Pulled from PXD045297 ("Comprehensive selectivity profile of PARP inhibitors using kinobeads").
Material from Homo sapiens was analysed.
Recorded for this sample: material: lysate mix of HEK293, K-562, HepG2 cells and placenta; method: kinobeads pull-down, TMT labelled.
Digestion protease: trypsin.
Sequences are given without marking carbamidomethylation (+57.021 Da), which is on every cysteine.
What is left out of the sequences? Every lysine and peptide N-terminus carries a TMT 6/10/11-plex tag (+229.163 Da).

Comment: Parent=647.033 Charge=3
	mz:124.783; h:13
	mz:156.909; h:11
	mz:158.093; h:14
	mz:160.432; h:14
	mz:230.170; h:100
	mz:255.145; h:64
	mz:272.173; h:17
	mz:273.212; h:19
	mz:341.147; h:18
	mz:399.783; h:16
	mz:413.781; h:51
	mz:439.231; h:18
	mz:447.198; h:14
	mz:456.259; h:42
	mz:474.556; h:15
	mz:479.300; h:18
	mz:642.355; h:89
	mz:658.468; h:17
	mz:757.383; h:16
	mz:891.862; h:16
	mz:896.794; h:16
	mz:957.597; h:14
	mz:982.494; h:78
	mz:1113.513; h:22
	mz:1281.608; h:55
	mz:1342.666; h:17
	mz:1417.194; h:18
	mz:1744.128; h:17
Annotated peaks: 272.173 -> y2+, 456.259 -> y4+, 642.355 -> y6+, 757.383 -> y7+, 982.494 -> y9+, 1281.608 -> y12+, 658.468 -> b2+, 413.781 -> b4++, 957.597 -> b5+, 479.300 -> b5++, 158.093 -> y1-NH3+, 255.145 -> y2-NH3+, 439.231 -> y4-NH3+, 273.212 -> a1+, 341.147 -> int(PQD), 230.170 -> intact tag
Best candidate: AKPAMPQDSVPSPR
Confidence: 0.99
Chemical formula: C79[13C]8H145N21[15N]2O24S; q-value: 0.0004; Taxon: Homo sapiens; Order not shown by the fragments: A1-K2, P3-A4, P6-Q7, S9-V10, P11-S12, P13-R14